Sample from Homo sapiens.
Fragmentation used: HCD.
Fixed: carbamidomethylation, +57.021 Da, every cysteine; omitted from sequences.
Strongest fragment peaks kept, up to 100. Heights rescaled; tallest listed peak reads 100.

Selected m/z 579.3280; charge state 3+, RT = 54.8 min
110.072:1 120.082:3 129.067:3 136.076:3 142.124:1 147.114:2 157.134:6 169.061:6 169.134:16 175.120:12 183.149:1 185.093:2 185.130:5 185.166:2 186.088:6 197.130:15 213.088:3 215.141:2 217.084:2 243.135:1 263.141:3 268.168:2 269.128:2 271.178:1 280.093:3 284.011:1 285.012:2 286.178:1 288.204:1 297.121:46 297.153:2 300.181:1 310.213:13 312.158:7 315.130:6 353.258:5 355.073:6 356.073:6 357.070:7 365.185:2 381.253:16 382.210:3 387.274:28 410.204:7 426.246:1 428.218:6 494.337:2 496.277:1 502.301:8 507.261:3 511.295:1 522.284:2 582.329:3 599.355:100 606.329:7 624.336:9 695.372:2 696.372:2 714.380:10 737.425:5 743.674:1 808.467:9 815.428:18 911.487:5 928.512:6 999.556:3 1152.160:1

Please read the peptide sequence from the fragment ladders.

With m/z 579.3280 and charge 3+, the precursor has a neutral mass of 1734.962 Da.

y fragments, read from the C-terminus, starting with one water and one proton (19.018):
y1 175.120: +156.102 = R
y2 288.204: +113.084 = L/I
y3 387.274: +99.070 = V
y4 502.301: +115.027 = D
y5 599.355: +97.054 = P
y6 714.380: +115.025 = D
y7 815.428: +101.048 = T
y8 928.512: +113.084 = L/I
y9 999.556: +71.044 = A
From the last y ion to the intact peptide (MH+): 736.41 = a stretch that the mass alone does not identify

b series read N-terminus first; origin at a proton (1.007):
b? 315.130: +314.123 = a gap that may be Q + W (this step gives no order)
b? 428.218: +113.088 = L/I
b? 624.336: +196.118 = a gap that may be P + V (this step gives no order)
b? 737.425: +113.089 = L/I
b? 808.467: +71.042 = A

What the steps support is [gap 314.123]L[gap 196.118]LALTDPDVLR; they leave the rest open. L is written for L/I.

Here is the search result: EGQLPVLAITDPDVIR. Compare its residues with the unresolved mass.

The gap of 314.123 is EGQ, calculated 314.123.
The gap of 196.118 is PV, calculated 196.121.
Total: 1734.952 Da calculated, 1734.962 Da from the precursor.

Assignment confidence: firm, 99%
Peaks accounted for:
y5: 599.355
b3-H2O: 297.121
y3: 387.274
y7: 815.428
int PV-CO: 169.134
int PVLA: 381.253
int PV: 197.130
int LPV: 310.213
y1: 175.120
y6: 714.380
b6: 624.336
b8: 808.467
y4: 502.301
b4-H2O: 410.204
int PDV: 312.158
b6-H2O: 606.329
int LA-CO: 157.134
b4: 428.218
b2-H2O: 169.061
y8: 928.512
b3: 315.130
int GQ: 186.088
y8-NH3: 911.487
int LA: 185.130
b7: 737.425
y9: 999.556
int DP: 213.088
b5-H2O: 507.261
y5-NH3: 582.329
y6-H2O: 696.372
int IT: 215.141
int DP-CO: 185.093
int TD: 217.084
int AIT-H2O: 268.168
int PVLAI: 494.337
y5++: 300.181
y2-NH3: 271.178
y2: 288.204
y4-NH3++: 243.135
int AIT: 286.178